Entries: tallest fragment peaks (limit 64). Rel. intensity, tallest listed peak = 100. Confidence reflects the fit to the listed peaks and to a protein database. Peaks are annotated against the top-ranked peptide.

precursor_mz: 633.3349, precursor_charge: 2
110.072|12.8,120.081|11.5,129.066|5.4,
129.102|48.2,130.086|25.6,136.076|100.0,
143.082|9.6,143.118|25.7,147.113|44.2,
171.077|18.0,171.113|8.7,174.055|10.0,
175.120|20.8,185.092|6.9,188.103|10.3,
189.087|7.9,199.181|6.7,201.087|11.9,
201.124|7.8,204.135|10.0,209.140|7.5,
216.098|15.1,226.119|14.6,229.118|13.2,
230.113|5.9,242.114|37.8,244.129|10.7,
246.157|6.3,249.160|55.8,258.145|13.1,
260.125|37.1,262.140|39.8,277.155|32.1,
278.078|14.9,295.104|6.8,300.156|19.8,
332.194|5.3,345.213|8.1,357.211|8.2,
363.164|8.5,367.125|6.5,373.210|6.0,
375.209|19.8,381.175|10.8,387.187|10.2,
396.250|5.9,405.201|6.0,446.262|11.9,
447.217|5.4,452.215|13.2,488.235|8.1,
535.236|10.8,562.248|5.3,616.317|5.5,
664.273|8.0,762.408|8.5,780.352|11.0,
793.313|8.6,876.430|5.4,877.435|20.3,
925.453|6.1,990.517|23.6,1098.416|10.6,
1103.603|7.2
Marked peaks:
y1: 147.113
y3: 405.201
y7: 876.430
b2: 277.155
b8: 990.517
y1-18: 129.102
y1-17: 130.086
y2-18: 258.145
y3-18: 387.187
a2: 249.160
internal IDK: 357.211
imm(Y): 136.076
Potential peptides:
* YLIDKVEEEK: 98%
Modifications: none | Monoisotopic mass: 1264.6551 Da | Cleavages seen: 5 of 9 | Precursor neutral mass: 1264.655 Da | Stretches of unproven order: Y1-L2, D4-E7

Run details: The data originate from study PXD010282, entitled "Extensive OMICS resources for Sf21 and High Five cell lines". Organisms in this study: Spodoptera frugiperda and Trichoplusia ni. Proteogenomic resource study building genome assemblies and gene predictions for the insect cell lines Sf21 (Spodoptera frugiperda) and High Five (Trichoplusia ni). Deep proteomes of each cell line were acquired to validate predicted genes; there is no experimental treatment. Sample details: strain: Sf21; material: cells; extract: tryptic peptides, high pH reversed-phase prefractionated; method: MaxQuant Andromeda peak list, HCD FTMS. The digesting enzyme was trypsin. The peak lists were processed by MaxQuant, which moves fragments of known charge to their 1+ m/z.